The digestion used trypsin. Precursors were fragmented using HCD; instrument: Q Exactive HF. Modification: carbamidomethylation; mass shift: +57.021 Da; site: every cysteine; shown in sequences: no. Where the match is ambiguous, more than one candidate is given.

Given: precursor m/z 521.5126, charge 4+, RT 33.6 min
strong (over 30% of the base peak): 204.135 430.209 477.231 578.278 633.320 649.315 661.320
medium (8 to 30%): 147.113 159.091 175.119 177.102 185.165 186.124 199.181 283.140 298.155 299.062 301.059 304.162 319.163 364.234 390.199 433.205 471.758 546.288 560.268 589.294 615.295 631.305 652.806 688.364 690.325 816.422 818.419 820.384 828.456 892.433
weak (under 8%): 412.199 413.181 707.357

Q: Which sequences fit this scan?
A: KWDPYKQGFGNIATSADGK
Posterior probability: 99%
Could also be: none

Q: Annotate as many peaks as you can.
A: 147.11 y_1+, 159.09 immonium W, 186.12 y_2-H2O+, 204.14 y_2+, 298.16 b_2-NH3+, 319.16 y_3+, 390.20 y_4+, 412.20 b_3-H2O+, 413.18 b_3-NH3+, 430.21 b_3+, 477.23 y_5+, 560.27 y_6-H2O+, 578.28 y_6+, 631.31 y_7-H2O+, 649.32 y_7+, 652.81 b_11-NH3++, 661.32 b_11++, 690.33 b_5+, 818.42 b_6+

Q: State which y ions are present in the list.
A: y1, y2, y3, y4, y5, y6 and y7.